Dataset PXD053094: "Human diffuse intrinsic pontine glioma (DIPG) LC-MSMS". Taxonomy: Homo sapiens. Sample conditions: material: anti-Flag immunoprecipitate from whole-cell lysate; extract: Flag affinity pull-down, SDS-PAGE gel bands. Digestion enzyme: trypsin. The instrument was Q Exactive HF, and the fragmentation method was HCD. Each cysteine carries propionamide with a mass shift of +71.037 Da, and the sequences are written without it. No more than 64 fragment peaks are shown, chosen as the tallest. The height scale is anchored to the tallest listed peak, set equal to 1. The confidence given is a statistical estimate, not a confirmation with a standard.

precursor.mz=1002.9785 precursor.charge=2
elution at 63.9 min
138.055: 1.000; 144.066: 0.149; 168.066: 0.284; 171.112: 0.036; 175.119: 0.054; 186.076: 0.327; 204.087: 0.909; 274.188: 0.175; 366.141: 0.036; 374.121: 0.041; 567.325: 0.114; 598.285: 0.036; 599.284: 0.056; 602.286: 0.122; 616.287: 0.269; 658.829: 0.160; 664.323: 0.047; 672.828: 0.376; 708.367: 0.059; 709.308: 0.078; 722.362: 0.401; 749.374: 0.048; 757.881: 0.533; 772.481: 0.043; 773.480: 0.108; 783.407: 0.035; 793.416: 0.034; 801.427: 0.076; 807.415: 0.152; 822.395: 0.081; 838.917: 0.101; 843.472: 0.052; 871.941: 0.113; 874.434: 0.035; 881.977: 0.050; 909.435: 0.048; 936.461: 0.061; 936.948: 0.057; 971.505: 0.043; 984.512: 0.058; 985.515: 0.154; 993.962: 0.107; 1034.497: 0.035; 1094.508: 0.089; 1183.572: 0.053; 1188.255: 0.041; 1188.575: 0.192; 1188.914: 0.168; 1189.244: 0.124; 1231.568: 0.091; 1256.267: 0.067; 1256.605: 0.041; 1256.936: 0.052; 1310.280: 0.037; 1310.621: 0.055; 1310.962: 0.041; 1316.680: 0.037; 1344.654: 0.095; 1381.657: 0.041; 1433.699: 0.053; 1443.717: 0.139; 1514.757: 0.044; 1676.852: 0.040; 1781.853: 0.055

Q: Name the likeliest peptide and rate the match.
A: CGSGPVHISGQHLVAVEED
ID confidence: 99%

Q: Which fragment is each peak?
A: 374.121 = y3-H2O, 616.287 = b12(2+), 664.323 = b13-NH3(2+), 672.828 = b13(2+), 709.308 = b7, 722.362 = b14(2+), 749.374 = b15-NH3(2+), 757.881 = b15(2+), 807.415 = b16(2+), 822.395 = b8, 871.941 = b17(2+), 909.435 = b9, 936.461 = b18(2+), 993.962 = parent-H2O(2+), 1094.508 = b11, 1183.572 = y11, 1231.568 = b12, 1344.654 = b13, 1433.699 = y13, 1443.717 = b14, 1514.757 = b15

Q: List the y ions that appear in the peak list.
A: y11 and y13.